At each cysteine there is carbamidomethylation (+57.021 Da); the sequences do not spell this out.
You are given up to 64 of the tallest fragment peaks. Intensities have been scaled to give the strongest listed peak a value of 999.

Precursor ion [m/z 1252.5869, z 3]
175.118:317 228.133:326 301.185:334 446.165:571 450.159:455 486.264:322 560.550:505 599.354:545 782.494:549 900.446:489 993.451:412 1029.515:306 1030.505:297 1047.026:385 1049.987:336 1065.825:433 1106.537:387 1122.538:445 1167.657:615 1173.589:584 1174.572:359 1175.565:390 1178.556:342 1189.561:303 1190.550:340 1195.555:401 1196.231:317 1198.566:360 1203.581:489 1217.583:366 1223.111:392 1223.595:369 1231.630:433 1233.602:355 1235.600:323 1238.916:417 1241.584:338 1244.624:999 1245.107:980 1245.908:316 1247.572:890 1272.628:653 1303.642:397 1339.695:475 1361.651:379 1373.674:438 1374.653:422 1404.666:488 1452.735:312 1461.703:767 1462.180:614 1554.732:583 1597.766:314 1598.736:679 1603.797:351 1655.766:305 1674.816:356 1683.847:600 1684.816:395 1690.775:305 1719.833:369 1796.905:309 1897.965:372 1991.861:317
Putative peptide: (ac)-EGYGLSWNSNLSGHLLSASDDHTVCLWDINAGPK
Assignment confidence: high
Alternative assignments: none
Mods: acetylation on the N-terminus | Molecular formula: C164H243N45O55S | Calculated monoisotopic mass: 3754.7322 Da | Precursor error: +1.8 ppm | Intensity explained: 22% | Species: Homo sapiens
Labelled peaks:
175.118 317 n/a
228.133 326 n/a
301.185 334 y3
446.165 571 n/a
450.159 455 n/a
486.264 322 y5
560.550 505 n/a
599.354 545 y6
782.494 549 n/a
900.446 489 y8
993.451 412 y18^2
1029.515 306 n/a
1030.505 297 n/a
1047.026 385 n/a
1049.987 336 y19^2
1065.825 433 n/a
1106.537 387 y20^2
1122.538 445 n/a
1167.657 615 n/a
1173.589 584 y10
1174.572 359 n/a
1175.565 390 n/a
1178.556 342 n/a
1189.561 303 n/a
1190.550 340 n/a
1195.555 401 y33^3
1196.231 317 n/a
1198.566 360 n/a
1203.581 489 y22^2
1217.583 366 n/a
1223.111 392 n/a
1223.595 369 n/a
1231.630 433 n/a
1233.602 355 n/a
1235.600 323 n/a
1238.916 417 n/a
1241.584 338 n/a
1244.624 999 n/a
1245.107 980 n/a
1245.908 316 n/a
1247.572 890 n/a
1272.628 653 y11
1303.642 397 y24^2
1339.695 475 n/a
1361.651 379 n/a
1373.674 438 y12
1374.653 422 n/a
1404.666 488 n/a
1452.735 312 n/a
1461.703 767 n/a
1462.180 614 n/a
1554.732 583 n/a
1597.766 314 y29^2
1598.736 679 n/a
1603.797 351 n/a
1655.766 305 n/a
1674.816 356 n/a
1683.847 600 n/a
1684.816 395 n/a
1690.775 305 n/a
1719.833 369 n/a
1796.905 309 n/a
1897.965 372 n/a
1991.861 317 n/a

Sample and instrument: The sample is from Homo sapiens. The sample: strain: NB4; material: cells; medium: RPMI-1640; method: label-free nanoLC-MS/MS, Q Exactive, Top10 HCD. Protease: trypsin. Fragmentation method: HCD.